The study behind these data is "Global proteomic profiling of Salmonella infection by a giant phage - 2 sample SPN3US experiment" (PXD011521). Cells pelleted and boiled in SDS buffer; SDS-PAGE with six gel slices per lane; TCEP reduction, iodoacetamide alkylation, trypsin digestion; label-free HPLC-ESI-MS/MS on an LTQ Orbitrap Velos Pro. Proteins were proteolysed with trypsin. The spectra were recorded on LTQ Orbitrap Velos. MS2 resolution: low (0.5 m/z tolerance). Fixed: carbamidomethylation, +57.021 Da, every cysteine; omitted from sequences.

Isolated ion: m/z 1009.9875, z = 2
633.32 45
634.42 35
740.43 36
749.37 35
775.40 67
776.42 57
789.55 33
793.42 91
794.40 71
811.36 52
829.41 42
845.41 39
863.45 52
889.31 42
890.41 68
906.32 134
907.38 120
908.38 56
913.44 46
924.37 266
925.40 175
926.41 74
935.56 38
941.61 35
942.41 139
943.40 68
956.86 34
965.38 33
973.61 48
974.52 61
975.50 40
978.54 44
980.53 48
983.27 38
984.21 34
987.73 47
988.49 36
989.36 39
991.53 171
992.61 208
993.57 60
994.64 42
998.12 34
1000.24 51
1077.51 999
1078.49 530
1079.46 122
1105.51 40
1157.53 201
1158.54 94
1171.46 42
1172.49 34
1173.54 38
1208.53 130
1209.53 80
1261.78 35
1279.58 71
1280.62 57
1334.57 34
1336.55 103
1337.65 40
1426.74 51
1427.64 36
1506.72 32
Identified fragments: {"y(9)": 980.53, "y(10)": 1077.51, "y(11)": 1208.53, "y(12)": 1279.58, "y(13)": 1426.74, "b(6)": 740.43, "b(7)": 811.36, "b(8)": 942.41, "b(7)-H2O": 793.42, "b(8)-H2O": 924.37, "b(8) isotope": 943.40, "y(10) isotope": 1078.49, "y(11) isotope": 1209.53, "y(12) isotope": 1280.62, "y(13) isotope": 1427.64}
Putative peptide: TTINYFAMPPSTFGAICK, high
Measured neutral mass: 2017.960 Da